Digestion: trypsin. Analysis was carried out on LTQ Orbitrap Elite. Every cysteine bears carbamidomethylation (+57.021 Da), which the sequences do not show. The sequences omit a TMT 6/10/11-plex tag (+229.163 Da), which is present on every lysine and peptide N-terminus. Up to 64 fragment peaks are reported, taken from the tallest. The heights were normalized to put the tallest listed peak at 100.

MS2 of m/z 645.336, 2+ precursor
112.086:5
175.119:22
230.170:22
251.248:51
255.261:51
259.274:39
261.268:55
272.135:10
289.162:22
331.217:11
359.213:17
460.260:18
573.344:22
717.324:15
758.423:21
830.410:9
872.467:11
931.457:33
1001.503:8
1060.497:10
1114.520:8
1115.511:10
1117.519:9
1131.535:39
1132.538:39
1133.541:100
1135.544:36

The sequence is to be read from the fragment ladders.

Given a precursor m/z of 645.336 and a charge of 2+, the neutral mass equals 1288.657 Da.

y ions: C-terminus first, starting mass water plus a proton (19.018):
y1 175.119: +156.101 = R
y2 289.162: +114.043 = N
y ion 717.324: +428.162 = an unresolved gap
y ion 830.410: +113.086 = L/I
y ion 931.457: +101.047 = T
From the final y ion to the whole peptide (MH+): 358.21 = E with the terminal +229.16

b ladder from the N-terminus, baseline proton = 1.007:
b1 359.213: +358.206 = E with the terminal +229.16
b2 460.260: +101.047 = T
b3 573.344: +113.084 = L/I
b5 758.423: +185.079 = a gap that fits A + N, or G + Q (order open)
b6 872.467: +114.044 = N
b7 1001.503: +129.036 = E
From the end of the b ladder to the whole peptide (MH+, less water): 270.15 = a gap that fits N + R (order open)

What the steps support is ETL<185.079>NENR; they leave the rest open. I and L are not distinguished.

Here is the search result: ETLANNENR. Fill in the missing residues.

- AN: calculated 185.080, observed 185.079
Total: 1288.657 Da calculated, 1288.657 Da from the precursor.

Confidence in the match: 0.99
Ions assigned: 112.09 -> R-NH3 immonium; 175.12 -> y1; 230.17 -> whole tag; 272.14 -> y2-NH3; 289.16 -> y2; 331.22 -> a1; 359.21 -> b1; 460.26 -> b2; 573.34 -> b3; 717.32 -> y6; 758.42 -> b5; 830.41 -> y7; 872.47 -> b6; 931.46 -> y8; 1001.50 -> b7